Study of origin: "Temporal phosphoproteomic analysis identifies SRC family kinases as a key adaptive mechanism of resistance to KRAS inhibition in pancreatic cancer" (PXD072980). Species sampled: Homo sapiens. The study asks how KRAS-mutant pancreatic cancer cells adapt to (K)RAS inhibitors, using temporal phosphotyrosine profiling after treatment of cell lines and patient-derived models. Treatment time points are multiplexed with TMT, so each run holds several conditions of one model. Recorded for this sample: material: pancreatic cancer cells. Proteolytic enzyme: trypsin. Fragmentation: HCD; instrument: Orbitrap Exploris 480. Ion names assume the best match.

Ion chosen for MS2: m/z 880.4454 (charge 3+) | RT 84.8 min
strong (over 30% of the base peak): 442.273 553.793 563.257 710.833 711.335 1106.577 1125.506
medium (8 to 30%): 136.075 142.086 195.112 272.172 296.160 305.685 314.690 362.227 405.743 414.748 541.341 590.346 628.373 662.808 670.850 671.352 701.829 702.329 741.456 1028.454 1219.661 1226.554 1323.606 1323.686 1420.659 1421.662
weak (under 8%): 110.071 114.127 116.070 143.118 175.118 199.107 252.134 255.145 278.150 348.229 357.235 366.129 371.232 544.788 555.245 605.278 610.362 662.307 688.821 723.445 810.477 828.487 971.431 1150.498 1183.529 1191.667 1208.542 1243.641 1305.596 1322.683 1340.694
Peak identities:
110.071 imm(H)
136.075 imm(Y)
175.118 y1
195.112 internal PP
199.107 internal PT
255.145 y2-NH3
272.172 y2
278.150 internal PPT-H2O
296.160 internal PPT
305.685 b3-H2O++
314.690 b3++
362.227 b4-H2O++
366.129 internal SYD
371.232 b4++
405.743 b5-H2O++
414.748 b5++
442.273 b1
541.341 b2
544.788 b7-H2O++
553.793 b7++
563.257 y9++
610.362 b3-H2O
628.373 b3
662.307 y11++
662.808 y11++ 13C
701.829 y12-H2O++
702.329 y12-H2O++ 13C
710.833 y12++
711.335 y12++ 13C
723.445 b4-H2O
741.456 b4
810.477 b5-H2O
828.487 b5
971.431 y7
1028.454 y8
1106.577 b7
1125.506 y9
1191.667 a8
1208.542 y10-H2O
1219.661 b8
1226.554 y10
1305.596 y11-H2O
1323.606 y11
1420.659 y12
1421.662 y12 13C
Matches:
  [TMTpro]-HVSISYDIPPTPGNTY[Phospho]QIPR (confidence 0.99)
Modified residues: a TMTpro tag on the N-terminus and phosphorylation on Y16; Elemental formula: C110[13C]7H181N28[15N]2O37P; Theoretical neutral mass: 2638.3117 Da; Mass error: +1.0 ppm; Bond coverage: 14 of 19; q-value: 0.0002; Protein: GRB2-associated-binding protein 1 (GAB1, Q13480); Species: Homo sapiens; Observed mass: 2638.314 Da